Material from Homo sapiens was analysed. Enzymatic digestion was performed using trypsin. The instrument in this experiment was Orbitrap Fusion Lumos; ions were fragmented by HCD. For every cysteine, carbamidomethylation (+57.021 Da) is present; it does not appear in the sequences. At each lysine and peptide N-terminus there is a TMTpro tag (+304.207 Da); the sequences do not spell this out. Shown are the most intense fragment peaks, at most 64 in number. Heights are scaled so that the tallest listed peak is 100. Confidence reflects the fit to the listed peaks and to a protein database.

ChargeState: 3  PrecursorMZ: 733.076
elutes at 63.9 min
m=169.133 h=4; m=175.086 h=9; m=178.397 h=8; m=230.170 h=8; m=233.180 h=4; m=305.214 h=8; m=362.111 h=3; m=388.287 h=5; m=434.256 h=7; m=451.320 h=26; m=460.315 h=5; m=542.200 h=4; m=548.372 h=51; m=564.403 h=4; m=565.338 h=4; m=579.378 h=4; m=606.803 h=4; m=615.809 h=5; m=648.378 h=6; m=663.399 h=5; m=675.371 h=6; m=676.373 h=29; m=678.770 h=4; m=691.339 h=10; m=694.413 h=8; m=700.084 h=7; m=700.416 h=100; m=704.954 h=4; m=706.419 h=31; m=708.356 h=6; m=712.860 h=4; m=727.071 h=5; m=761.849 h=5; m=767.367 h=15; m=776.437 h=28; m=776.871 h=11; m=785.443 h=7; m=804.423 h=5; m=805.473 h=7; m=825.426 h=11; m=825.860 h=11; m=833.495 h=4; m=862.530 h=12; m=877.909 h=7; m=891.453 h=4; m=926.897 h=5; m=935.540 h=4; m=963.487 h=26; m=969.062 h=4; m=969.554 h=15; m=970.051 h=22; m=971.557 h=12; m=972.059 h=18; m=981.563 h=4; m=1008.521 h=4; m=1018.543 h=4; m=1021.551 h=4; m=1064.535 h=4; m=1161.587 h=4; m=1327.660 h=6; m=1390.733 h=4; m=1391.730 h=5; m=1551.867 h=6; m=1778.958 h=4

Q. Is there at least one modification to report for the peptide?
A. Yes. What should be reported: phosphorylation on S4.

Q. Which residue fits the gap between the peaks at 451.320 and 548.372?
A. Taking the difference yields 97.052, in agreement with proline (P), residue mass 97.053.

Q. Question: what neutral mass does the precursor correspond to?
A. 2196.206 Da; that is (m/z − 1.00728) times 3.

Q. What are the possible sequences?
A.
1. EMGS[Phospho]LSIKDPK | 95%

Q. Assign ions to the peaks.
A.
700.416 → parent-H3PO4^3+
548.372 → y2
776.437 → b9-H3PO4^2+
451.320 → y1
825.426 → b9^2+
691.339 → b4-H3PO4
305.214 → cleaved tag
434.256 → b1
1551.867 → b9-H3PO4
663.399 → y3
727.071 → parent-H2O^3+
804.423 → b5-H3PO4
704.954 → y7^2+
891.453 → b6-H3PO4
833.495 → y10-H3PO4^2+

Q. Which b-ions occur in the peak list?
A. b1 and b9.